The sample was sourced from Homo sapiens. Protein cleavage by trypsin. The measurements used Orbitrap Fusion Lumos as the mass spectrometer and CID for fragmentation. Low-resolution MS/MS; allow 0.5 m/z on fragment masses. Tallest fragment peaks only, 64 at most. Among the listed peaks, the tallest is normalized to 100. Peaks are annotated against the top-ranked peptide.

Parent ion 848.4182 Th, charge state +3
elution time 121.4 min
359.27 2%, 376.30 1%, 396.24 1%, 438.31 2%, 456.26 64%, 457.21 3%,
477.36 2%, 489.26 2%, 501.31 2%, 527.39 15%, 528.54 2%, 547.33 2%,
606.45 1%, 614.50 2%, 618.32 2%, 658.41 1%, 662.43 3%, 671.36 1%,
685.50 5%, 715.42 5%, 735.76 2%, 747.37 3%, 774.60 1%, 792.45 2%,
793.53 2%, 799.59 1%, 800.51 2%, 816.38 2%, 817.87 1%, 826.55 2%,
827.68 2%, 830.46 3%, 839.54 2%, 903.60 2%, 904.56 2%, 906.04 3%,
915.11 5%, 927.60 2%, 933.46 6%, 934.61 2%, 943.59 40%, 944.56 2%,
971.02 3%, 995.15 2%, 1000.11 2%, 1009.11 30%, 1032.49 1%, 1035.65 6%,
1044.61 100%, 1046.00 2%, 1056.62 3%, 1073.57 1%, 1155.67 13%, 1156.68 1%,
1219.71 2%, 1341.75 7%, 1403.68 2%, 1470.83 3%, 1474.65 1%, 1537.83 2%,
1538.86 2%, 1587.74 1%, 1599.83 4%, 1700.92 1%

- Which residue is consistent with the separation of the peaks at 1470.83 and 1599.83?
  The difference is 129.00, which corresponds to glutamate (E), residue mass 129.04.

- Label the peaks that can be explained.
  456.26 is y4; 527.39 is y5; 715.42 is y7; 1073.57 is y10; 614.50 is b4; 685.50 is b5; 1056.62 is b8; 1155.67 is b9; 1341.75 is b10; 1470.83 is b11; 1599.83 is b12; 1700.92 is b13; 915.11 is b14(2+); 943.59 is b15(2+); 1009.11 is b16(2+); 1044.61 is b17(2+); 662.43 is b10-H2O(2+); 906.04 is b14-H2O(2+); 1000.11 is b16-H2O(2+); 1035.65 is b17-H2O(2+); 457.21 is y4 iso1; 528.54 is y5 iso1; 1156.68 is b9 iso1

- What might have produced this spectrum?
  {"[+229.1629]-EAALANQEVWEETQGMAPPSR": "99%"}

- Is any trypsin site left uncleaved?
  Zero.

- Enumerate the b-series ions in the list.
  b4, b5, b8, b9, b10, b11, b12, b13, b14, b15, b16 and b17.